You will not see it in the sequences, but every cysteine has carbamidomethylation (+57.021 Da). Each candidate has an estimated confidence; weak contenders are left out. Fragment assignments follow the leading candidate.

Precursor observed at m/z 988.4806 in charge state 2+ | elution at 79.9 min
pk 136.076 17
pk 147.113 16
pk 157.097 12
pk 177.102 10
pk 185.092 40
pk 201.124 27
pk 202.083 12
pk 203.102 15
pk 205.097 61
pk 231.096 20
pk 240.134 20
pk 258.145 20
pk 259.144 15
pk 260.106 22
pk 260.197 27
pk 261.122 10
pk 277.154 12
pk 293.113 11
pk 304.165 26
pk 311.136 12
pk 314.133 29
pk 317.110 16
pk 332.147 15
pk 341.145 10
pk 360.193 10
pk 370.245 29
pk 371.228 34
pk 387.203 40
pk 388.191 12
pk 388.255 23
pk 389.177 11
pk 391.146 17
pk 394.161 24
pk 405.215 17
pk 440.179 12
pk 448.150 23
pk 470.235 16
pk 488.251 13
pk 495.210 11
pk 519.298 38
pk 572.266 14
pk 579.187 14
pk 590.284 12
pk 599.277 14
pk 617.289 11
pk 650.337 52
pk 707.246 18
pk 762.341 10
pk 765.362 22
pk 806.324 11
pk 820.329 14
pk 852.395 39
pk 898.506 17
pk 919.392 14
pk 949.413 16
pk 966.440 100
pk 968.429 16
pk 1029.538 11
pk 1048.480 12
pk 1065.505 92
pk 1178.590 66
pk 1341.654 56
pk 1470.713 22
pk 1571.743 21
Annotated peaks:
147.11  y1 +K
260.20  y2 +I
388.26  y3 +Q
519.30  y4 +M
650.34  y5 +M
765.36  y6 +D
852.40  y7 +S
966.44  y8 +N
1065.51  y9 +V
1178.59  y10 +L
1341.65  y11 +Y
1571.74  y13 +TE
205.10  b2 +FG
304.17  b3 +V
405.22  b4 +T
370.25  y3-H2O
371.23  y3-NH3
949.41  y8-NH3
1048.48  y9-NH3
387.20  b4-H2O
488.25  b5-H2O
617.29  b6-H2O
177.10  a2
157.10  int GV
185.09  int TT-H2O
201.12  int VT
202.08  int NS
203.10  int TT
231.10  int TE
240.13  int GVT-H2O
258.15  int GVT
260.11  int MQ
277.15  int YL
293.11  int EY
314.13  int TTE-H2O
317.11  int NSD
332.15  int TTE
391.15  int MMQ
394.16  int TEY
448.15  int NSDM
495.21  int TTEY
136.08  immonium Y
Peptide: FGVTTEYLVNSDMMQIK
Match confidence: confident
Modifications: none
Formula: C87H138N20O28S2
Theoretical neutral mass: 1974.9431 Da
Share of listed intensity explained: 80%
From protein: Glutamate synthase [NADPH] large chain (HYPDE_36873, N0BF47)
Neutral mass: 1974.947 Da
Order taken from the database: F1-G2, T5-E6

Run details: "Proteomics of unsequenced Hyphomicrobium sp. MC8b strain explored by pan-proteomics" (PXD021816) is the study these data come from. Organism(s): Hyphomicrobium sp. MC8b. Sample conditions: strain: MC8b; material: cells; medium: mineral minimal medium; time: exponential phase; genome: PRJEB40967. Cleavage enzyme: trypsin. Acquisition instrument: Q Exactive HF.